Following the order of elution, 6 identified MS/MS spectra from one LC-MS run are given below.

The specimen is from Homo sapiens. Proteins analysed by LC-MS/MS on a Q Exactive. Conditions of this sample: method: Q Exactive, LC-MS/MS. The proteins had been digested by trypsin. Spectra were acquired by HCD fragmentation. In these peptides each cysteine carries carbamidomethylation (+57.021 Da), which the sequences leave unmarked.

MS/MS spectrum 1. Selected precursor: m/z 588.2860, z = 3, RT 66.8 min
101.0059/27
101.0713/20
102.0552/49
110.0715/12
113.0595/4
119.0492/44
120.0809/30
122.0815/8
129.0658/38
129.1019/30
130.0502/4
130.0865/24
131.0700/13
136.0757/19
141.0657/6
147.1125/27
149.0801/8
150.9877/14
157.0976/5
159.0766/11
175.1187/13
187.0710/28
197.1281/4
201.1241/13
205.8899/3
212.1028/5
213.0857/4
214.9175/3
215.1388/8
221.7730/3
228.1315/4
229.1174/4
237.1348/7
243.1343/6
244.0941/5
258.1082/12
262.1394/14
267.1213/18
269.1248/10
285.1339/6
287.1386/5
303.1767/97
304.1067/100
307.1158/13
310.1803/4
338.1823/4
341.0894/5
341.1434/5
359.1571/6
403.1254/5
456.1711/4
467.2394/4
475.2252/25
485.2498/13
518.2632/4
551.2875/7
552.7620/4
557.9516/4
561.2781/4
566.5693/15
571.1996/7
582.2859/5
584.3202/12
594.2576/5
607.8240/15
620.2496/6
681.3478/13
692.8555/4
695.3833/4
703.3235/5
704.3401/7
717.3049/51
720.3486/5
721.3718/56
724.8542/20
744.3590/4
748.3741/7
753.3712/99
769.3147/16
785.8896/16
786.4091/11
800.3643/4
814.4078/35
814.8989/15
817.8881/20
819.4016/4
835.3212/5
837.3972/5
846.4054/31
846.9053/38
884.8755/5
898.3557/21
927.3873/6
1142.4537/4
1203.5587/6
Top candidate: AGEGSM[+15.9949]LRLEDLGDQR
Posterior probability: 0.99
Also possible: none close
PTMs: oxidation on M6
Observed mass: 1761.836 Da
Order not fixed by the main ion series: R8-L12, G13-D14
Ion assignments:
ion	m/z
a2	101.0713
imm. E	102.0552
b2	129.0658
y1	175.1187
GEG internal	244.0941
b3	258.1082
y2	303.1767
y4	475.2252
y9++	551.2875
prec-H2O+++	582.2859
y10++	607.8240
y11++	681.3478
y13-CH4SO++	721.3718
y12++	724.8542
y13-H2O++	744.3590
y13++	753.3712
y14-CH4SO++	785.8896
b8-H2O	800.3643
y15-CH4SO++	814.4078
y14++	817.8881
y15-H2O++	837.3972
y15++	846.4054
y15++ 13C	846.9053

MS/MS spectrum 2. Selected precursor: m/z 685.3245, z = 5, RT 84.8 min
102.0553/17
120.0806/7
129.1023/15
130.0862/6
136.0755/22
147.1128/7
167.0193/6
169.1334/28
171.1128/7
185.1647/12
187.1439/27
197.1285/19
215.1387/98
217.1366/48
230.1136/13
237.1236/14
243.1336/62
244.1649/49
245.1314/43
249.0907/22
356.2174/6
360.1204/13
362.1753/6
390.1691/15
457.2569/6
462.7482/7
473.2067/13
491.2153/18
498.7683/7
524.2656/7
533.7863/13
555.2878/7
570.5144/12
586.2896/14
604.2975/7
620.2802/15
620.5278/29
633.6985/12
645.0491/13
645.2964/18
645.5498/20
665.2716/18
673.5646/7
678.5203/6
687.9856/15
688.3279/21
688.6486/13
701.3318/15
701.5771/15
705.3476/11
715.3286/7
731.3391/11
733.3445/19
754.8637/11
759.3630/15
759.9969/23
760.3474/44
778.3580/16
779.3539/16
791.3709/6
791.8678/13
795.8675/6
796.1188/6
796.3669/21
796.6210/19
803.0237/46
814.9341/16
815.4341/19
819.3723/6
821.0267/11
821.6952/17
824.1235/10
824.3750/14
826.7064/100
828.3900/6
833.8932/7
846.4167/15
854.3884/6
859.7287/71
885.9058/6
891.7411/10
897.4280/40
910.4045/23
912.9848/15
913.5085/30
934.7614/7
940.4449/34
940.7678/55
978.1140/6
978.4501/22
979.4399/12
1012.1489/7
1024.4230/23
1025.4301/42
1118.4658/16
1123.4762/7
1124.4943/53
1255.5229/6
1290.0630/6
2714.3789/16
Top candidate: LEM[+15.9949]TLEIVAESEHEERPAGQGRDEPNMNPK
Posterior probability: 0.90
Also possible: none close
PTMs: oxidation on M3
Observed mass: 3421.586 Da
Order not fixed by the main ion series: L1-E2, E10-E12, H13-E15, R16-P25, M27-N28
Ion assignments:
ion	m/z
imm. E	102.0553
y1-H2O	129.1023
y1-NH3	130.0862
y1	147.1128
a2	215.1387
b2	243.1336
y2	244.1649
y4++	245.1314
LEI internal	356.2174
a3	362.1753
b3	390.1691
b4-H2O	473.2067
b4	491.2153
b5-H2O	586.2896
b5	604.2975
y18+++	687.9856
a6	705.3476
b6-H2O	715.3286
b6	733.3445
y21+++	803.0237
y22+++	826.7064
y15++	833.8932
b7	846.4167
y23+++	859.7287
y24+++	897.4280
y25+++	940.4449
b25+++	940.7678
y26+++	978.1140
y26+++ 13C	978.4501

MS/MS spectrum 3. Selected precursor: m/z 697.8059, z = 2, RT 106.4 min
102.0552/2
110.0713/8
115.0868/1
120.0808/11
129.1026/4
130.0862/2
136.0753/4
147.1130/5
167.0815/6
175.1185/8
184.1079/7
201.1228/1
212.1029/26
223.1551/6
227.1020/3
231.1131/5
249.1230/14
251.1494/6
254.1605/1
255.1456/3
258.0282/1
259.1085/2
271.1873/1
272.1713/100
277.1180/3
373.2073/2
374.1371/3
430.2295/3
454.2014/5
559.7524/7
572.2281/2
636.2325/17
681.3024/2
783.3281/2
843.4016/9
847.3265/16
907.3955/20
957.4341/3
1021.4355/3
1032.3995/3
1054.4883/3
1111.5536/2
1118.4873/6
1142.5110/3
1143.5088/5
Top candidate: EFPNPEM[+15.9949]FDPR
Posterior probability: 0.99
Also possible: none close
PTMs: oxidation on M7
Observed mass: 1393.597 Da
Order not fixed by the main ion series: E1-F2, P5-E6, M7-D9
Ion assignments:
ion	m/z
a1	102.0552
imm. F	120.0808
y1	175.1185
PN-CO internal	184.1079
PN internal	212.1029
PE internal	227.1020
a2	249.1230
y2-H2O	254.1605
y2-NH3	255.1456
b2-H2O	259.1085
y2	272.1713
b2	277.1180
PEM[+15.9949] internal	374.1371
y7++	454.2014
y9++	559.7524
PEM[+15.9949]FD internal	636.2325
y5	681.3024
y7-CH4SO	843.4016
y7	907.3955
y8-CH4SO	957.4341
y8	1021.4355
y9-CH4SO	1054.4883
y9	1118.4873

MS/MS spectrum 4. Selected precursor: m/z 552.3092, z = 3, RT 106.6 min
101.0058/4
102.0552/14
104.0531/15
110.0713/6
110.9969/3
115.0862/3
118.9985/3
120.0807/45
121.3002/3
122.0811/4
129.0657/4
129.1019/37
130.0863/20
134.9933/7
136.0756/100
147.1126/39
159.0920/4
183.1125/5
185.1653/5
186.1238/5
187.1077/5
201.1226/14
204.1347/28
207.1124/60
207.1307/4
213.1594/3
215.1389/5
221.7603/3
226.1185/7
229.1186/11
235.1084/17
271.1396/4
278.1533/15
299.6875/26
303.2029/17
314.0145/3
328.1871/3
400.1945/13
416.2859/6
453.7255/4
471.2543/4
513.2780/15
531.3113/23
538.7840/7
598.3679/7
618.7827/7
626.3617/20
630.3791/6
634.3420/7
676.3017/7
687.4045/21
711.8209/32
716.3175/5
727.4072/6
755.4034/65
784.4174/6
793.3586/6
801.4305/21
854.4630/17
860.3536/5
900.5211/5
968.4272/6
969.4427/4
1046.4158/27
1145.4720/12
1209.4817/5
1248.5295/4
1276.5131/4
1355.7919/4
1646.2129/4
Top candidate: AGDRLIEVNGVDLVGK
Posterior probability: 0.99
Also possible: none close
PTMs: none
Observed mass: 1653.906 Da
Order not fixed by the main ion series: A1-G2, D3-R4
Ion assignments:
ion	m/z
imm. E	102.0552
b2	129.0657
y1-H2O	129.1019
y1-NH3	130.0863
y1	147.1126
y2-H2O	186.1238
y2-NH3	187.1077
y2	204.1347
VNG internal	271.1396
y3	303.2029
VDL internal	328.1871
b4	400.1945
y4	416.2859
b5	513.2780
y5	531.3113
a6	598.3679
b6	626.3617
y6	630.3791
y7	687.4045
a7	727.4072
b7	755.4034
y8-NH3	784.4174
b8	854.4630
y9	900.5211

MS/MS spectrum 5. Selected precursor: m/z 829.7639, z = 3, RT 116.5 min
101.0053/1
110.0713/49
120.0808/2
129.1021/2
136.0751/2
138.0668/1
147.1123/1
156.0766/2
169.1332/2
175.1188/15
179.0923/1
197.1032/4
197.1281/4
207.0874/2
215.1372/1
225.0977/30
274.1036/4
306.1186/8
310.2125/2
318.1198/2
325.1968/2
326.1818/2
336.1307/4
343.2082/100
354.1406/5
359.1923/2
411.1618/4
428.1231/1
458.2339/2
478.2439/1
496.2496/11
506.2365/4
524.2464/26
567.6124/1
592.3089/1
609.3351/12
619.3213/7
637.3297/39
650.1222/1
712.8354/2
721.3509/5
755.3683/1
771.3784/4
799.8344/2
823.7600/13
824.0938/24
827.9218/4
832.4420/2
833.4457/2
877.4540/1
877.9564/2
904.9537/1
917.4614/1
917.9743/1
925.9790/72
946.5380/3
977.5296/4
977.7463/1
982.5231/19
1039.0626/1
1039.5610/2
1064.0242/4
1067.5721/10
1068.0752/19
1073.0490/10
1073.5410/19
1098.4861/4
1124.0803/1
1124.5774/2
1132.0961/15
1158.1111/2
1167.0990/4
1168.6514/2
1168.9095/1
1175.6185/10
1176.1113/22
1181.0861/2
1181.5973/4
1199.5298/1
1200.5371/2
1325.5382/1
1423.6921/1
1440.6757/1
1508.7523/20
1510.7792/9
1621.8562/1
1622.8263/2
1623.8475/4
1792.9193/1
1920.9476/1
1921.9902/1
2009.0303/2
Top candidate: HSEGLLPVITPMAGNQRVEDPAR
Posterior probability: 0.99
Also possible: none close
PTMs: none
Observed mass: 2486.270 Da
Order not fixed by the main ion series: T10-E19, P21-A22
Ion assignments:
ion	m/z
imm. H	110.0713
PV-CO internal	169.1332
y1	175.1188
a2	197.1032
PV internal	197.1281
b2-H2O	207.0874
IT internal	215.1372
b2	225.0977
SEG internal	274.1036
LPV internal	310.2125
y3-H2O	325.1968
y3-NH3	326.1818
b3-H2O	336.1307
y3	343.2082
b3	354.1406
b4	411.1618
y4	458.2339
a5	496.2496
b5-H2O	506.2365
b5	524.2464
a6	609.3351
b6-H2O	619.3213
b6	637.3297
y14++	771.3784
prec-H2O+++	823.7600
prec-NH3+++	824.0938
y15++	827.9218
b8	833.4457
y16++	877.4540
y16++ 13C	877.9564
y17-NH3++	917.4614
y17++	925.9790
b9	946.5380
y18++	982.5231
y19++	1039.0626
y19++ 13C	1039.5610
y20++	1067.5721
y20++ 13C	1068.0752
b20++	1073.0490
y21++	1132.0961
y22-NH3++	1167.0990
y22++	1175.6185
y22++ 13C	1176.1113

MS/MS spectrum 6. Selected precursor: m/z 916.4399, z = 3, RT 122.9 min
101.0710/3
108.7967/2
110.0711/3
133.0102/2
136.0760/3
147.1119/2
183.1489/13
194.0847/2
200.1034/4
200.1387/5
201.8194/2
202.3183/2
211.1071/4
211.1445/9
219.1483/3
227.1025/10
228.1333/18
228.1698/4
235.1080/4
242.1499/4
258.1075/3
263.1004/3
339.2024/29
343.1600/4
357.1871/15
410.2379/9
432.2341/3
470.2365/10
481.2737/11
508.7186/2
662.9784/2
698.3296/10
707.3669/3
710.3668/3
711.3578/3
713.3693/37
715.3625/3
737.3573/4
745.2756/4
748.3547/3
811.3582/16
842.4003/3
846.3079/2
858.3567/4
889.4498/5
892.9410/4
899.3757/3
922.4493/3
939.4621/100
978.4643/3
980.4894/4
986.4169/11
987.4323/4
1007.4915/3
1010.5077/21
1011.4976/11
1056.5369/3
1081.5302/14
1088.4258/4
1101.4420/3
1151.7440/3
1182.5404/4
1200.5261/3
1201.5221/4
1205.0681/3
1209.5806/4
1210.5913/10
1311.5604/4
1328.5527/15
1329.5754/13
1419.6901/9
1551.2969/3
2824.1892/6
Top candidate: NLDPEN[+0.9840]GSGMALQPLQAAPEPGAQGQR
Posterior probability: 0.90
Also possible: none close
PTMs: deamidation on N6
Observed mass: 2746.298 Da
Order not fixed by the main ion series: N1-L2, P4-L12, P14-L15, P21-R27
Ion assignments:
ion	m/z
imm. Q	101.0710
PL-CO internal	183.1489
QA internal	200.1034
a2	200.1387
b2-NH3	211.1071
PL internal	211.1445
PE internal	227.1025
b2	228.1333
LQ internal	242.1499
LQP internal	339.2024
b3	343.1600
y7++	357.1871
ALQP internal	410.2379
y9++	470.2365
PLQAA internal	481.2737
y14++	710.3668
y7	713.3693
y8	842.4003
y9-NH3	922.4493
y9	939.4621
y10	1010.5077
y11	1081.5302
b12	1200.5261
b12 13C	1201.5221
y12	1209.5806
b13-NH3	1311.5604
b13	1328.5527